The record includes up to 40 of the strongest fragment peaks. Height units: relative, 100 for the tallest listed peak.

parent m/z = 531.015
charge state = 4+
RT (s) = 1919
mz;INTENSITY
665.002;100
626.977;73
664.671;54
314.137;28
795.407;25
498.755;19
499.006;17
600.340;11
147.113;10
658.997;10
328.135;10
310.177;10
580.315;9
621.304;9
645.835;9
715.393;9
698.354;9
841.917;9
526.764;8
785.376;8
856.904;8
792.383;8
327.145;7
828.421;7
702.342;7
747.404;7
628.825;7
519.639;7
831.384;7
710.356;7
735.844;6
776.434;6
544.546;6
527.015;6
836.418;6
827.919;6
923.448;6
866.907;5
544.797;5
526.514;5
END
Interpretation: [Acetyl]-SLSRSEEMHRLTENVYK
Est. probability: 99%
Could also be: n/a
Chemical formula: C89H145N27O31S
Calculated mass: 2120.0321 Da
Intensity explained: 62%
Bond coverage: 8 of 16
Assignments: 665.002 is y16 3+ 13C, 626.977 is y15 3+, 664.671 is y16 3+, 498.755 is y16 4+, 499.006 is y16 4+ 13C, 147.113 is y1, 310.177 is y2, 580.315 is y9 2+, 645.835 is y10 2+, 526.764 is p-NH3 4+, 856.904 is b14 2+, 702.342 is b6, 831.384 is b7, 710.356 is y11 2+, 527.015 is p-NH3 4+ 13C, 526.514 is p-H2O 4+

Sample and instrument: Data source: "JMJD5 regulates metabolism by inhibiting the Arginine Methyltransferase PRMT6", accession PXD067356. Organisms in this study: Homo sapiens and Mus musculus. Peptides were produced with trypsin as the protease. Tandem mass spectra were obtained on Orbitrap Fusion Lumos by means of HCD fragmentation.